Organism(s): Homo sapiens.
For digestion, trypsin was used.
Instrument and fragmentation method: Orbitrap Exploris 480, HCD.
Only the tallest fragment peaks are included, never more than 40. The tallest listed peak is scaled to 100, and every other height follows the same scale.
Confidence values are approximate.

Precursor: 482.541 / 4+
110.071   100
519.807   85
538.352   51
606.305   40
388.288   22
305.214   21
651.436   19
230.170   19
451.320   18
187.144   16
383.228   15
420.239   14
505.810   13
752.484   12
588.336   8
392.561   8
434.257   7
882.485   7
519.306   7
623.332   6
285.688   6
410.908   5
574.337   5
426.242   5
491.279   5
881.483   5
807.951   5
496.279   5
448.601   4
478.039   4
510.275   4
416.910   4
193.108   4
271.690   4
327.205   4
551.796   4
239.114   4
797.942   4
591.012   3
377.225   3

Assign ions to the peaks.
451.320,y1
538.352,y2
651.436,y3
752.484,y4
434.257,b1
491.279,b2
606.305,b3
519.807,b4²⁺
588.336,b5²⁺
392.561,b5³⁺
426.242,b6³⁺
478.039,precursor-H2O⁴⁺
239.114,int HT
110.071,H immonium
305.214,intact tag

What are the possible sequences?
#1 (tmtpro)-EGDK(tmtpro)HTLSK(tmtpro) 0.99

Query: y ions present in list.
y1, y2, y3 and y4.

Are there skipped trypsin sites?
Yes; the enzyme missed 1, after K4.

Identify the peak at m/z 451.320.
Identity of m/z 451.320: y1 - the last residue (K), charge 1+.

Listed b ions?
b1, b2, b3, b4, b5 and b6.